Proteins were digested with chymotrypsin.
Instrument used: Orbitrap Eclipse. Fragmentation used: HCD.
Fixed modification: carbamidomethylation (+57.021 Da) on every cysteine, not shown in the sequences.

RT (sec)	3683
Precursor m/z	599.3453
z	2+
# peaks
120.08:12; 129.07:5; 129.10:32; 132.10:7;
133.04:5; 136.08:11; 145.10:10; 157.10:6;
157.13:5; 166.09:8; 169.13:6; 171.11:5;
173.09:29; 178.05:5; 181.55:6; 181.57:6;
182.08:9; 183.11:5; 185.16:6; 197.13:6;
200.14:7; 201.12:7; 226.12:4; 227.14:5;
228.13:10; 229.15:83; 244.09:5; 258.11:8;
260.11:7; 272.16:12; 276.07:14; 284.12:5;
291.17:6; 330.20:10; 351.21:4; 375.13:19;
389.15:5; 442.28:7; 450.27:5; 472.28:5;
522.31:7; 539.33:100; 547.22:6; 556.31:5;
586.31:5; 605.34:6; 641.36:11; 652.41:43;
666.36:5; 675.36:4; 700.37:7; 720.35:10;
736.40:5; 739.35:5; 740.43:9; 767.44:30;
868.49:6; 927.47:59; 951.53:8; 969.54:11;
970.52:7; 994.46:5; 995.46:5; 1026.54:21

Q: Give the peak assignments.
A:
132.10 y1
229.15 y2
330.20 y3
157.10 b2
641.36 b6
740.43 b7
868.49 b8
969.54 b9
951.53 b9-H2O
129.10 a2

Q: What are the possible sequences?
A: GVQDKLVQTPL, probability 99%

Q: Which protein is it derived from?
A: Cytoplasmic dynein 1 heavy chain 1 (DYNC1H1, Q14204), residues 1874 to 1884.